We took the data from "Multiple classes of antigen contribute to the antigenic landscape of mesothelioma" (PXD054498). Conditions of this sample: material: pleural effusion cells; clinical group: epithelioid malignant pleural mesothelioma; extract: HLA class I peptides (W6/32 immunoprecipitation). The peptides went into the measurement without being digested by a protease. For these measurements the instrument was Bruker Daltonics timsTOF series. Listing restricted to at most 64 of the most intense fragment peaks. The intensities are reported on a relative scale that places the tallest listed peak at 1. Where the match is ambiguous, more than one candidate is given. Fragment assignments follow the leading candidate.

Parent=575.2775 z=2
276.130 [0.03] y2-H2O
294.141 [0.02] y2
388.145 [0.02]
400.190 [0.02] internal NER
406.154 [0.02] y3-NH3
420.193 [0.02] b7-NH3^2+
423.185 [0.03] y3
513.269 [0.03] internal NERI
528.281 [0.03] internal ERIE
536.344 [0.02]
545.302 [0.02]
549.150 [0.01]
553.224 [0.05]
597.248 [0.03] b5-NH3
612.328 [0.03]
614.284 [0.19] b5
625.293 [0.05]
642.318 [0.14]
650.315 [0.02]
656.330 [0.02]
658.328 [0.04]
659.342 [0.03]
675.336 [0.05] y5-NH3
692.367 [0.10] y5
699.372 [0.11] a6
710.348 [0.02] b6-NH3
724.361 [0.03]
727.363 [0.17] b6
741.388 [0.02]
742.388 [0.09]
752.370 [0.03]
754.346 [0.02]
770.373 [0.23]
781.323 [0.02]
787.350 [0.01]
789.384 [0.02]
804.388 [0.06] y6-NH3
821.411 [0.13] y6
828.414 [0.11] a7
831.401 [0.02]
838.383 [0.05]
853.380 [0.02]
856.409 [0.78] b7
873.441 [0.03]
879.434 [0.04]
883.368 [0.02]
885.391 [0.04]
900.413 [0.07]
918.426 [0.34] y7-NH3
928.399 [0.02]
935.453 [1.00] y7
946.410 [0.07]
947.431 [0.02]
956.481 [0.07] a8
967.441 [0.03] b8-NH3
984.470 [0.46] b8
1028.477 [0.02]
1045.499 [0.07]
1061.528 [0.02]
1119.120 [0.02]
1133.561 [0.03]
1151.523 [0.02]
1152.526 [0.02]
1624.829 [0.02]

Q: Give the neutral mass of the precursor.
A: The expression (m/z − 1.00728) × 2 evaluates to 1148.540 Da.

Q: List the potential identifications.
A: {"DVNERIEQF": "99%"}

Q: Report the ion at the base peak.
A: The peak at m/z 935.453 belongs to y7, i.e. the last 7 residues (NERIEQF), charge 1+.

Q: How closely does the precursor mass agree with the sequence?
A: From the calculated m/z, 575.2804, an error of -5.0 ppm follows.

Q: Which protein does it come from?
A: CWF19-like protein 2 (CWF19L2, Q2TBE0), residues 62 to 70.